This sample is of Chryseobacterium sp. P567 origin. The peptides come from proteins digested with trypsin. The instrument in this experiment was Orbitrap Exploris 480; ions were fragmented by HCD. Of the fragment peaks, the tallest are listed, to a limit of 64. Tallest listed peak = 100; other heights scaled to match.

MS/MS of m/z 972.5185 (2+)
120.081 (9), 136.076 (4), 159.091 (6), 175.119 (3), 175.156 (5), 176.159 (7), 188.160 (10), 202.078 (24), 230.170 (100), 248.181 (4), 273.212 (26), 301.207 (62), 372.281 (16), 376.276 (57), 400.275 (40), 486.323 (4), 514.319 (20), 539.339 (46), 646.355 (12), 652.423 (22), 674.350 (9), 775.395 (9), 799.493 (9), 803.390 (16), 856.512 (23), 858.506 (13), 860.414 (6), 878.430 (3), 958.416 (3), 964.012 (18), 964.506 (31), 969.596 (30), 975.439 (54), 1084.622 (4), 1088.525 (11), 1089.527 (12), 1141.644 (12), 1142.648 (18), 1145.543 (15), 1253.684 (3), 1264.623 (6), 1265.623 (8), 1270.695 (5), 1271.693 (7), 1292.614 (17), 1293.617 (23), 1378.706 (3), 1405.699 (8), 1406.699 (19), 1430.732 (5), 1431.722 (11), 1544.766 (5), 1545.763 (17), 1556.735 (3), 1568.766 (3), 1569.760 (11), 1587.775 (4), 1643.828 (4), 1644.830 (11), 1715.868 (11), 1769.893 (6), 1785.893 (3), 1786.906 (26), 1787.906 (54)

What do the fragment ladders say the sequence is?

The precursor, m/z 972.5185 with charge state 2+, has neutral mass 1943.022 Da.

y ions, from the C-terminus, starting at water plus a proton (19.018):
y1 376.276: +357.258 = K(+229.16)
y2 539.339: +163.063 = Y
y3 652.423: +113.084 = L/I
y4 799.493: +147.070 = F
y5 856.512: +57.019 = G
y6 969.596: +113.084 = L/I
y7 1084.622: +115.026 = D
y8 1141.644: +57.022 = G
y9 1270.695: +129.051 = E
y11 1544.766: +274.071 = maybe C(+57.02) + N; order not shown
y12 1643.828: +99.062 = V
What is left from the last y ion to MH+: 300.20 = A with the terminal +229.16

b series, N-terminal residue first, counted from a proton (1.007):
b1 301.207: +300.200 = A with the terminal +229.16
b2 400.275: +99.068 = V
b3 514.319: +114.044 = N
b4 674.350: +160.031 = C(+57.02)
b5 803.390: +129.040 = E
b6 860.414: +57.024 = G
b7 975.439: +115.025 = D
b8 1088.525: +113.086 = L/I
b9 1145.543: +57.018 = G
b10 1292.614: +147.071 = F
b11 1405.699: +113.085 = L/I
b12 1568.766: +163.067 = Y
From the last b ion up to MH+ less water: 357.25 = K(+229.16)

The matched peptide reads (tmt)-AVNC(cam)EGDLGFLYK(tmt) and has a calculated mass of 1943.023 Da. Telling L from I takes more than these masses.

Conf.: 99%
Fragment matches: {"F immonium": 120.081, "Y immonium": 136.076, "intact tag": 230.170, "a1": 273.212, "b1": 301.207, "a2": 372.281, "y1": 376.276, "b2": 400.275, "a3": 486.323, "b3": 514.319, "y2": 539.339, "a4": 646.355, "y3": 652.423, "b4": 674.350, "a5": 775.395, "y4": 799.493, "b5": 803.390, "y5": 856.512, "b6": 860.414, "b7-NH3": 958.416, "precursor-NH3²⁺": 964.012, "precursor-NH3²⁺+i": 964.506, "y6": 969.596, "b7": 975.439, "y7": 1084.622, "b8": 1088.525, "b8+i": 1089.527, "y8": 1141.644, "y8+i": 1142.648, "b9": 1145.543, "a10": 1264.623, "a10+i": 1265.623, "y9": 1270.695, "y9+i": 1271.693, "b10": 1292.614, "b10+i": 1293.617, "b11": 1405.699, "y11": 1544.766, "b12": 1568.766, "y12": 1643.828}